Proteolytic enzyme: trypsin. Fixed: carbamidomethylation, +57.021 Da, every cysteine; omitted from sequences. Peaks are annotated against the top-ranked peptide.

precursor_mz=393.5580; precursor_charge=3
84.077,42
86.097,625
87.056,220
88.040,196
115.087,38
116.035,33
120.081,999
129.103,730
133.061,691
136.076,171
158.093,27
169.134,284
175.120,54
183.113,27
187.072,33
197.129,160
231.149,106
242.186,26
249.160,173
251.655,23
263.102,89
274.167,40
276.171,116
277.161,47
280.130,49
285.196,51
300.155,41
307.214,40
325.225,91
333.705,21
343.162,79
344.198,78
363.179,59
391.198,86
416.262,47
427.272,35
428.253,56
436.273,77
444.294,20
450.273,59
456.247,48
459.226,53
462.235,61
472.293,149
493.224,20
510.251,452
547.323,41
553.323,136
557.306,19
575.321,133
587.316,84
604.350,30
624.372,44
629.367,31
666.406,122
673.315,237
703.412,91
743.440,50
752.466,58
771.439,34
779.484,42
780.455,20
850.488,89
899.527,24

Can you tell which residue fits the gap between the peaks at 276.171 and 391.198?
Difference 115.027, in line with aspartate (D) (residue mass 115.027).

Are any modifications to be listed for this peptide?
No, there is none to report.

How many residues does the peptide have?
A total of 10 residues.

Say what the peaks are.
L/I immonium	86.097
N immonium	87.056
D immonium	88.040
y1-17	116.035
F immonium	120.081
y1	133.061
internal PV-28	169.134
internal DA	187.072
internal PV	197.129
internal LK	242.186
y2-17	263.102
b2	276.171
y2	280.130
internal DAL	300.155
internal KPV	325.225
internal PVF	344.198
b3	391.198
internal KDAL	428.253
b8^2+	450.273
y4-17	459.226
b4	462.235
internal KPVF	472.293
a5	547.323
b5-18	557.306
b5	575.321
y5-17	587.316
y5	604.350
b6	703.412
y7-17	771.439

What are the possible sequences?
FKDALKPVFN - 0.98

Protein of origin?
Ketol-acid reductoisomerase, mitochondrial (SMACR_03111, A0A8S8ZUD5), residues 336 to 345.

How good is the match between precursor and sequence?
Theoretical m/z = 393.5571, thus error = +2.2 ppm.

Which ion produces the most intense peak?
Assignment for m/z 120.081: F immonium, i.e. the immonium ion of phenylalanine.